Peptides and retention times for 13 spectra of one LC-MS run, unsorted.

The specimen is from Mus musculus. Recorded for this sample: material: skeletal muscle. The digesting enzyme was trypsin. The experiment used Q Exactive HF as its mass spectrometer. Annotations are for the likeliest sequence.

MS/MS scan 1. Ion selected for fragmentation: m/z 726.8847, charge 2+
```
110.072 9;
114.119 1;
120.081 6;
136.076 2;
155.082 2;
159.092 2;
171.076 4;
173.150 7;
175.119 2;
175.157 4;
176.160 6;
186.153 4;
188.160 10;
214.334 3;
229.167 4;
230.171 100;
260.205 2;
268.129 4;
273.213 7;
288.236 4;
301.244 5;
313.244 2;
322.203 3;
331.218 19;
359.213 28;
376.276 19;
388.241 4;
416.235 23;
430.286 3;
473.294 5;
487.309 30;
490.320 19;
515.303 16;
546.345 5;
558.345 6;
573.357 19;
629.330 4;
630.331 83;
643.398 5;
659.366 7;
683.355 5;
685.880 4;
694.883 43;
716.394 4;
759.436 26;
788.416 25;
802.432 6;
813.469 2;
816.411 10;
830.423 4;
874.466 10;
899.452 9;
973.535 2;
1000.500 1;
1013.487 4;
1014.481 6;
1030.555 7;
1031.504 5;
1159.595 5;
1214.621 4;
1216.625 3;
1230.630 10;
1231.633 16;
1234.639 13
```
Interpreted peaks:
ion	m/z
immonium W	159.092
tag ion	230.171
a1	331.218
b1	359.213
y1	376.276
a2	388.241
b2	416.235
y2-17	473.294
a3	487.309
y2	490.320
b3	515.303
y3-64	573.357
b4	630.331
precursor-64^2	694.883
y4-64	759.436
a5	788.416
b5	816.411
y5-64	874.466
b6-64	899.452
y6-64	973.535
b7-64	1013.487
y7-64	1030.555
ID: [TMT6plex]-EGVDWM[Oxidation]NK[TMT6plex] (high, 99%)
Retention time: 42.6 min

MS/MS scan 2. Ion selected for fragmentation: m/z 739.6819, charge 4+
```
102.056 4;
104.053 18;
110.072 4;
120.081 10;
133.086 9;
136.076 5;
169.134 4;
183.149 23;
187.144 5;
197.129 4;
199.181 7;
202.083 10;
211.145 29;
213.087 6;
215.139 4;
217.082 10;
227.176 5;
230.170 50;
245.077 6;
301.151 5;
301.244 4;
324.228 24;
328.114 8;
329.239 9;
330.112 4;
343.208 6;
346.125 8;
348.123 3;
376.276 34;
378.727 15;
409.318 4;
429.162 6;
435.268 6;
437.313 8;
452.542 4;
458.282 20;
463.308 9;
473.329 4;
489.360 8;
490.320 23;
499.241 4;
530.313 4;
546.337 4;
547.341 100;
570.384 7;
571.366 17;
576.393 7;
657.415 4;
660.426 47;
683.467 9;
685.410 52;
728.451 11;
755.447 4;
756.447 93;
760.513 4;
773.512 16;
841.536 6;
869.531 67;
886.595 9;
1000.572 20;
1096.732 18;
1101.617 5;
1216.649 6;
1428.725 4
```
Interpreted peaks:
ion	m/z
immonium E	102.056
immonium M	104.053
VP-28 internal	169.134
PI-28 internal	183.149
TI-28 internal	187.144
VP internal	197.129
IL-28 internal	199.181
SN internal	202.083
PI internal	211.145
TI internal	215.139
TD internal	217.082
IL internal	227.176
tag ion	230.170
DE internal	245.077
SNV internal	301.151
a1	301.244
PIL internal	324.228
TDE-18 internal	328.114
b1	329.239
MTD-18 internal	330.112
TDE internal	346.125
MTD internal	348.123
y1	376.276
PILI internal	437.313
b2	458.282
y2	490.320
y3-17	530.313
y3	547.341
b3	571.366
a4	657.415
y4	660.426
b4	685.410
a5	728.451
b5	756.447
y5	773.512
a6	841.536
b6	869.531
y6	886.595
b7	1000.572
y8	1096.732
b8	1101.617
b9	1216.649
b11-18	1428.725
ID: [TMT6plex]-VELNALMTDETISNVPILILGNK[TMT6plex] (high, 99%)
Retention time: 96.6 min

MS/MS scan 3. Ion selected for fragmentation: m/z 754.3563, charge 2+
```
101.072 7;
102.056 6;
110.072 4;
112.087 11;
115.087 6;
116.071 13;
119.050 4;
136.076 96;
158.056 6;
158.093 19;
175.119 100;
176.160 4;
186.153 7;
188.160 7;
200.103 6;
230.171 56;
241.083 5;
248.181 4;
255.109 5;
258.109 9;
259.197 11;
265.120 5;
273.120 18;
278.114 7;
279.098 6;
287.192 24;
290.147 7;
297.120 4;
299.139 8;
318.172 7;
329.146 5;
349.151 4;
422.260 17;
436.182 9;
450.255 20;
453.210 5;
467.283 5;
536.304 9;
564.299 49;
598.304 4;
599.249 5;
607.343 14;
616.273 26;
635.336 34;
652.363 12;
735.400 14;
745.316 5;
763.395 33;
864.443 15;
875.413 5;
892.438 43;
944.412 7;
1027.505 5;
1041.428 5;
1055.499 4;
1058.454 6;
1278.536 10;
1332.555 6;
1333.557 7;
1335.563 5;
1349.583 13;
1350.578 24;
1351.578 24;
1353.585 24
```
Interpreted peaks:
ion	m/z
immonium Q	101.072
immonium E	102.056
immonium R-17	112.087
immonium Y	136.076
y1-17	158.093
y1	175.119
AQ internal	200.103
tag ion	230.171
QE internal	258.109
a1	259.197
y2-17	273.120
YN internal	278.114
YD internal	279.098
b1	287.192
y2	290.147
AQE internal	329.146
YNA internal	349.151
a2	422.260
y3-17	436.182
b2	450.255
y3	453.210
a3	536.304
b3	564.299
y4-17	599.249
a4	607.343
y4	616.273
b4	635.336
a5	735.400
y5	745.316
b5	763.395
a6	864.443
b6-17	875.413
b6	892.438
y7	944.412
a7	1027.505
y8-17	1041.428
b7	1055.499
y8	1058.454
ID: [TMT6plex]-GYNAQEYYDR (high, 99%)
Retention time: 28.3 min

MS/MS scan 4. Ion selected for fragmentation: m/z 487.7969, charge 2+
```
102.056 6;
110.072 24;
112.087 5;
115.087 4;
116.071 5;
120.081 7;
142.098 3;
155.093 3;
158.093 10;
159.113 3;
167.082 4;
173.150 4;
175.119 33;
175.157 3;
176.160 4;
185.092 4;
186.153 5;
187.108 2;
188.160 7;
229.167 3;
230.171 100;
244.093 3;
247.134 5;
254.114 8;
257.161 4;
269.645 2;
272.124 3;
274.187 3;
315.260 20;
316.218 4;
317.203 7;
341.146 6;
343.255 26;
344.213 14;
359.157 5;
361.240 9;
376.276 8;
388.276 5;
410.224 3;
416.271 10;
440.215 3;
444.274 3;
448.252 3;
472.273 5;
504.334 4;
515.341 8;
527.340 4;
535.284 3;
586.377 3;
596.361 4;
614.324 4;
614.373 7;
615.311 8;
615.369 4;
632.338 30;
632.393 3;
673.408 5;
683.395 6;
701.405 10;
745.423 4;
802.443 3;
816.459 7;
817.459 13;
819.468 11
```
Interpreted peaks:
ion	m/z
immonium R-17	112.087
y1-17	158.093
y1	175.119
tag ion	230.171
PSS-18 internal	254.114
y2-17	257.161
PSS internal	272.124
y2	274.187
a1	315.260
b1	343.255
PSSS internal	359.157
y4	448.252
b3	527.340
y5	535.284
a4	586.377
b4-18	596.361
y6-18	614.324
b4	614.373
y6-17	615.311
y6	632.338
a5	673.408
b5-18	683.395
b5	701.405
ID: [TMT6plex]-LPSSSVR (high, 99%)
Retention time: 26.7 min

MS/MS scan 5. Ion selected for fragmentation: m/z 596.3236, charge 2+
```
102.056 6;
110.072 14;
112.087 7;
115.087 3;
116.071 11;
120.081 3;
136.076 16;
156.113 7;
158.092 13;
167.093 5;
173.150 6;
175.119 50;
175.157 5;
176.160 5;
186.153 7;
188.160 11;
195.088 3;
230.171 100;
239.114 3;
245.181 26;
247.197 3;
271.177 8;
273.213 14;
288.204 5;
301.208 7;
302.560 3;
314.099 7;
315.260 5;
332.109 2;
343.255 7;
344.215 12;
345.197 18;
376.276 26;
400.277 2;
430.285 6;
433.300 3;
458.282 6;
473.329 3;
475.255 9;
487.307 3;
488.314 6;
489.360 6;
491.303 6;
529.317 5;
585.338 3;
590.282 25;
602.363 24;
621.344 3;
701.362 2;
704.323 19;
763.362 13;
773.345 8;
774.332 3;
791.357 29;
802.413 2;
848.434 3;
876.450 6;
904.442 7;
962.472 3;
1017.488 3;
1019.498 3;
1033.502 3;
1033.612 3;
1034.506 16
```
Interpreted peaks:
ion	m/z
immonium R-17	112.087
y1-17	158.092
y1	175.119
tag ion	230.171
y2-17	271.177
y2	288.204
b1	344.215
b2	475.255
y5-17	585.338
b3	590.282
y5	602.363
b4	704.323
a5	763.362
b5-18	773.345
b5-17	774.332
b5	791.357
y7	848.434
a6	876.450
b6	904.442
ID: [TMT6plex]-NMDNSLLR (high, 99%)
Retention time: 41.6 min

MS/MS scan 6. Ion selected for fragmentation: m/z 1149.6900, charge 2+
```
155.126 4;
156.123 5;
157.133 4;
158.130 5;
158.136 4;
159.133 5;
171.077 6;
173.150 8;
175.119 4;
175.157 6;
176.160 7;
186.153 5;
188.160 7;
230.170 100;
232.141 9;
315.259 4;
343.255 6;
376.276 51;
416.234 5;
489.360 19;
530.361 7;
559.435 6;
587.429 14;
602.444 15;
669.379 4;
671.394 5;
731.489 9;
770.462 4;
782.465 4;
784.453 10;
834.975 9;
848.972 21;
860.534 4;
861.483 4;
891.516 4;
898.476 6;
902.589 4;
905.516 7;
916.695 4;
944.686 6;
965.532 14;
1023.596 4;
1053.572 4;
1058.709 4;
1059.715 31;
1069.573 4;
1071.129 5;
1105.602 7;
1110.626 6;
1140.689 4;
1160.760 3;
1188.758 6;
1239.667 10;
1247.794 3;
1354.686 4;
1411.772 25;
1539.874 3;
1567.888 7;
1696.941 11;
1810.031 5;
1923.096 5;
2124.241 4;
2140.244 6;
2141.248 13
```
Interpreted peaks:
ion	m/z
tag ion	230.170
y1	376.276
y2	489.360
a1	559.435
b1	587.429
y3	602.444
y4	731.489
b7^2	784.453
b8^2	848.972
y5	860.534
b9^2	905.516
a2	916.695
b2	944.686
y6	1023.596
b3	1059.715
y7	1110.626
precursor-18^2	1140.689
a4	1160.760
b4	1188.758
y8	1239.667
y9	1354.686
b7	1567.888
b8	1696.941
b9	1810.031
b10	1923.096
ID: [TMT6plex]-K[TMT6plex]K[TMT6plex]DESYEELLK[TMT6plex] (high, 99%)
Retention time: 49.5 min

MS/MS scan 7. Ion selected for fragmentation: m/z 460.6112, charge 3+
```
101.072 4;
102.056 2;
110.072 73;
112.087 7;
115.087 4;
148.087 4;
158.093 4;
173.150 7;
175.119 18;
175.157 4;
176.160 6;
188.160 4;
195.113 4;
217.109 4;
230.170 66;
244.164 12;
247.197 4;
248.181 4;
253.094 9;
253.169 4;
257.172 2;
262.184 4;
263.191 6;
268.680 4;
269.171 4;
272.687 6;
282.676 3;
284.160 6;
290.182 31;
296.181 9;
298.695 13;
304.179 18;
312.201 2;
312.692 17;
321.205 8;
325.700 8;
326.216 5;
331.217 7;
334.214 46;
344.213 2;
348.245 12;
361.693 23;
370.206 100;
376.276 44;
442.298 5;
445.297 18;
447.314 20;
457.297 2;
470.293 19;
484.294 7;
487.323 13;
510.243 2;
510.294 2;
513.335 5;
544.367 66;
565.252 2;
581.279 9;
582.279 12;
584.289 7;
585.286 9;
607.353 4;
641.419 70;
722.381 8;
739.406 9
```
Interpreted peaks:
ion	m/z
immonium H	110.072
immonium R-17	112.087
PP internal	195.113
tag ion	230.170
b2^2	244.164
HD internal	253.094
y3^2	272.687
b3-17^2	304.179
b3^2	312.692
b1	331.217
b4-17^2	361.693
b4^2	370.206
y1	376.276
y2	447.314
b2-17	470.293
b2	487.323
y3	544.367
b3-17	607.353
y4	641.419
b4-17	722.381
b4	739.406
ID: [TMT6plex]-TRHDPPAK[TMT6plex] (high, 99%)
Retention time: 16.5 min

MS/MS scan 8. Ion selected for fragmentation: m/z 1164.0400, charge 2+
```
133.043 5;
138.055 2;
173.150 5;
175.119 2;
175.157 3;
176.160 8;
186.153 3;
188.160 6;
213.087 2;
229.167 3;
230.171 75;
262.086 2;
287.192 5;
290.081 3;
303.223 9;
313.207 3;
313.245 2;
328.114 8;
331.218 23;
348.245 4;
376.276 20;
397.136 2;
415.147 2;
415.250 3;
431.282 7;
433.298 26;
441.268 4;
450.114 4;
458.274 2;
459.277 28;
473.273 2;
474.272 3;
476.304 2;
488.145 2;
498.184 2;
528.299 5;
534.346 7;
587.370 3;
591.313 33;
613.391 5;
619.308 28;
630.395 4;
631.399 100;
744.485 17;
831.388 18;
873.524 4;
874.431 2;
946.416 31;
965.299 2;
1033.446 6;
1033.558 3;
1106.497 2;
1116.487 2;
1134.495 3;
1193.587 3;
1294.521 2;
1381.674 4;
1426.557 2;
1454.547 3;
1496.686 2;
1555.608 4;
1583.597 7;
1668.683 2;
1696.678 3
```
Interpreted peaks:
ion	m/z
immonium C(cam)	133.043
PD internal	213.087
tag ion	230.171
TC[Carbamidomethyl] internal	262.086
C[Carbamidomethyl]E internal	290.081
a1	303.223
PDD internal	328.114
b1	331.218
y1	376.276
PDDS internal	415.147
a2	431.282
y2	433.298
b2-18	441.268
C[Carbamidomethyl]C[Carbamidomethyl]E internal	450.114
b2	459.277
C[Carbamidomethyl]PDD internal	488.145
y3	534.346
a3	591.313
y4-18	613.391
b3	619.308
y4	631.399
y5	744.485
b5	831.388
y6	873.524
b6	946.416
b7	1033.446
y7	1033.558
a8	1106.497
b8-18	1116.487
b8	1134.495
y8	1193.587
b9	1294.521
y10	1381.674
a10	1426.557
b10	1454.547
y11	1496.686
a11	1555.608
b11	1583.597
a12	1668.683
b12	1696.678
ID: [TMT6plex]-TQC[Carbamidomethyl]PDDSTC[Carbamidomethyl]C[Carbamidomethyl]ELPTGK[TMT6plex] (high, 99%)
Retention time: 39.6 min

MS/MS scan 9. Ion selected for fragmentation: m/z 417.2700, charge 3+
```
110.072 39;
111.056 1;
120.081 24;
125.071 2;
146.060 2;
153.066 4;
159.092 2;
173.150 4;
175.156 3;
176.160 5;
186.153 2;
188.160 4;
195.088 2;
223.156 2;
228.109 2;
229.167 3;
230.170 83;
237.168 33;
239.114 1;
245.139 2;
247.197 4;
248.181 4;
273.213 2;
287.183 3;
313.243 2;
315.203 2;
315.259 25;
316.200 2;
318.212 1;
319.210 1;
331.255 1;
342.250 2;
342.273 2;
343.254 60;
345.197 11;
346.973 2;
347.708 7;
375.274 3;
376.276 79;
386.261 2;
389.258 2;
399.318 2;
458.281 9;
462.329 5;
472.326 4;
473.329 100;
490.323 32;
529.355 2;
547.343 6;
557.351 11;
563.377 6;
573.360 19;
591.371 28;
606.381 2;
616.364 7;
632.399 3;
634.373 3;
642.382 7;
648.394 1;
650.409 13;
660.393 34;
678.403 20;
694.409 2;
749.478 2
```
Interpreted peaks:
ion	m/z
immonium F	120.081
tag ion	230.170
y2^2	237.168
a1	315.259
b1	343.254
y1	376.276
a2	462.329
y2	473.329
b2	490.323
a3	563.377
b3-18	573.360
b3	591.371
a4	650.409
b4-18	660.393
b4	678.403
ID: [TMT6plex]-IFTSVPK[TMT6plex] (high, 98%)
Retention time: 55.3 min

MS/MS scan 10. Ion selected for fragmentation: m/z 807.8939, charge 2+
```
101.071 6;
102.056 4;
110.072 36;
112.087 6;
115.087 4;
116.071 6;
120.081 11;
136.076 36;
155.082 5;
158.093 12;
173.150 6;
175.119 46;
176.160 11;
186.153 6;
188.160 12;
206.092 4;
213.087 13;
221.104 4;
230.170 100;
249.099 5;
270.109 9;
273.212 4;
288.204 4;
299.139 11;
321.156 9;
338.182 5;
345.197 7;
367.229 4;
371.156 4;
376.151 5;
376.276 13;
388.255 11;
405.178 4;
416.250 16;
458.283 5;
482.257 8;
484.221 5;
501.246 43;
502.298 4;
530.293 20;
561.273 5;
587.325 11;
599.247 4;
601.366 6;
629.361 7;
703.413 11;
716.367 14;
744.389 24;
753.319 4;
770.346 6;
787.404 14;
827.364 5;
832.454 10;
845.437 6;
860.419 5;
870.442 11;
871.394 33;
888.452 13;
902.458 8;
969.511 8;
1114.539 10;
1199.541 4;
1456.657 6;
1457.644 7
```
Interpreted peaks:
ion	m/z
immonium R-17	112.087
immonium Y	136.076
GP internal	155.082
y1-17	158.093
y1	175.119
PD internal	213.087
tag ion	230.170
GPD internal	270.109
y2-17	321.156
y2	338.182
DTGP internal	371.156
PDY internal	376.151
a1	388.255
b1	416.250
y3-17	484.221
y3	501.246
a2	502.298
b2	530.293
y4-17	599.247
a3	601.366
b3	629.361
b4	744.389
y6-17	753.319
y6	770.346
b5	845.437
y7	871.394
b6	902.458
b8	1114.539
y10	1199.541
ID: [TMT6plex]-WNVDTGPDYYR (high, 99%)
Retention time: 51.3 min

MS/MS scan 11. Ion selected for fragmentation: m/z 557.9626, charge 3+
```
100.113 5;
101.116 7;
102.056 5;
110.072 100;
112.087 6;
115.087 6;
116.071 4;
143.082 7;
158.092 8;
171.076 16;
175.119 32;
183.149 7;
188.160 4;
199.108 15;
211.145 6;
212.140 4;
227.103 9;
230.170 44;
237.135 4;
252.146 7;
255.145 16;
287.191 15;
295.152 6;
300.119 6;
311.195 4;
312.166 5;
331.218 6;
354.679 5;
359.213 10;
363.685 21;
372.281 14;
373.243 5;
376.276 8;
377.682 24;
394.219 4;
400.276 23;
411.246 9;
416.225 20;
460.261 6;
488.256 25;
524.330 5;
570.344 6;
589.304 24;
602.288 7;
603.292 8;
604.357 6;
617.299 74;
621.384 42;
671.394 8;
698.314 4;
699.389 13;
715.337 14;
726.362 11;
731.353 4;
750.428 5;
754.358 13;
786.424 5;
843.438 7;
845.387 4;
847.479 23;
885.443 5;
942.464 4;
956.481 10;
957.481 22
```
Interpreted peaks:
ion	m/z
immonium E	102.056
immonium H	110.072
immonium R-17	112.087
y1-17	158.092
y1	175.119
PI-28 internal	183.149
PE-28 internal	199.108
PI internal	211.145
PE internal	227.103
tag ion	230.170
VH internal	237.135
y2-17	295.152
y5^2	311.195
a1	331.218
b1	359.213
b4^2	377.682
y3-17	394.219
y3	411.246
a2	460.261
b2	488.256
y4	524.330
a3	589.304
y5-17	604.357
b3	617.299
y5	621.384
a4	726.362
y6	750.428
b4	754.358
y7	847.479
ID: [TMT6plex]-EEEHAPEPIVHR (high, 99%)
Retention time: 25.1 min

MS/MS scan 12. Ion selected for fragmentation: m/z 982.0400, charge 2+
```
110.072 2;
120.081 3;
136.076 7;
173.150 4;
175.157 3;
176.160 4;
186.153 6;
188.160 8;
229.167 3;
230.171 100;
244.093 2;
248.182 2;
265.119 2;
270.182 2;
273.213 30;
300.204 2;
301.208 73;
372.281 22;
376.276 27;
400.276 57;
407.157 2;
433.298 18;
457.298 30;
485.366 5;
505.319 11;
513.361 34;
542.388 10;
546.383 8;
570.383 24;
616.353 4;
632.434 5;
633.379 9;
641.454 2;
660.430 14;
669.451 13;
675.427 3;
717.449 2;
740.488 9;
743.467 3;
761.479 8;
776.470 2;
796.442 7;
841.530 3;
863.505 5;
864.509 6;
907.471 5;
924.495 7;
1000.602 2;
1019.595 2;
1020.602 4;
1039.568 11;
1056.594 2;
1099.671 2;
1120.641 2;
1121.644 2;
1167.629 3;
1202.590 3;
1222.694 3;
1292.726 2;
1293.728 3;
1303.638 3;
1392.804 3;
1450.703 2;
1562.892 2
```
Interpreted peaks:
ion	m/z
immonium F	120.081
immonium Y	136.076
tag ion	230.171
DQ internal	244.093
TY internal	265.119
a1	273.213
b1	301.208
a2	372.281
y1	376.276
b2	400.276
YDQ internal	407.157
a3	485.366
y2	505.319
b3	513.361
y3-17	616.353
a4	632.434
y3	633.379
b4	660.430
b5-18	743.467
b5	761.479
y4	796.442
y5-17	907.471
y5	924.495
b7	1039.568
b8	1167.629
y7	1202.590
y8	1303.638
y9	1450.703
ID: [TMT6plex]-AVLFTYDQYQEK[TMT6plex] (high, 99%)
Further peaks fit a co-eluting peptide: [TMT6plex]-AVGIVATTGVSTEIGK[TMT6plex] (2+, m/z 981.09): y2 433.298, b3 457.298, y3 546.383, b4 570.383, b5 669.451, y4 675.427, b6 740.488, y5 776.470, b7 841.530, y6 863.505, y8 1019.595, y9 1120.641, y11 1292.726
Retention time: 61.3 min

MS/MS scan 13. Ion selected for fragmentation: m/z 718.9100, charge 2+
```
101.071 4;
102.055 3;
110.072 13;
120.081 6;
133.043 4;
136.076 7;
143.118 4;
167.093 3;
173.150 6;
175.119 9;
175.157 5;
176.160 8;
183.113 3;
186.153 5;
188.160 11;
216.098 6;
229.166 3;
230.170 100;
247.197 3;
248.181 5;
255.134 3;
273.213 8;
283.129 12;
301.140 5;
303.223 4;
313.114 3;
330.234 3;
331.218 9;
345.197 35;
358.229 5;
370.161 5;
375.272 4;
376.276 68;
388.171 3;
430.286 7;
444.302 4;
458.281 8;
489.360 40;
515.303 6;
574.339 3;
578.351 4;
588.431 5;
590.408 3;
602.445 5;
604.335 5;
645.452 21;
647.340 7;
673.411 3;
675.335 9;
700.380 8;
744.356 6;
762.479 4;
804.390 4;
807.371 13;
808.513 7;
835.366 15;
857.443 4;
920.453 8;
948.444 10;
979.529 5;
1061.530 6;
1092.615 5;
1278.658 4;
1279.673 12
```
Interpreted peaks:
ion	m/z
immonium C(cam)	133.043
tag ion	230.170
b1	345.197
y1	376.276
a2	430.286
b2	458.281
y2	489.360
b3	515.303
y3	602.445
a4	647.340
b4	675.335
y4	762.479
a5	807.371
b5	835.366
a6	920.453
b6	948.444
y6	979.529
b7	1061.530
y7	1092.615
ID: [TMT6plex]-DLGC[Carbamidomethyl]C[Carbamidomethyl]LLK[TMT6plex] (high, 99%)
Retention time: 59.2 min